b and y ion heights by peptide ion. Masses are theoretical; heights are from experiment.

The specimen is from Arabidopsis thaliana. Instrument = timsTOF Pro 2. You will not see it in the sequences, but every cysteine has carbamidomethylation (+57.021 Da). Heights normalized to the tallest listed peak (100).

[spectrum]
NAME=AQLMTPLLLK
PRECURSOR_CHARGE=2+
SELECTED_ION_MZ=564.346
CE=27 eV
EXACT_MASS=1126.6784
(313.187) 100 = b3
(373.281) 14 = y3
(583.418) 69 = y5
(684.465) 34 = y6
(815.506) 28 = y7
(928.590) 61 = y8

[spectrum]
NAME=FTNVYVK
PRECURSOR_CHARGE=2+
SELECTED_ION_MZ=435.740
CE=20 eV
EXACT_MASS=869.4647
(409.245) 89 = y3
(508.313) 56 = y4
(622.356) 100 = y5
(625.298) 48 = b5
(723.404) 87 = y6

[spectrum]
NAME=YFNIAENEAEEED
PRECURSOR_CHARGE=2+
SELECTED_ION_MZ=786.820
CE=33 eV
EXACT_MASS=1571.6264
(263.087) 65 = y2
(392.130) 100 = y3
(425.182) 59 = b3
(538.266) 60 = b4
(592.210) 73 = y5
(609.303) 44 = b5
(738.346) 47 = b6
(835.295) 16 = y7
(852.389) 32 = b7
(981.431) 28 = b8
(1052.468) 62 = b9
(1181.511) 73 = b10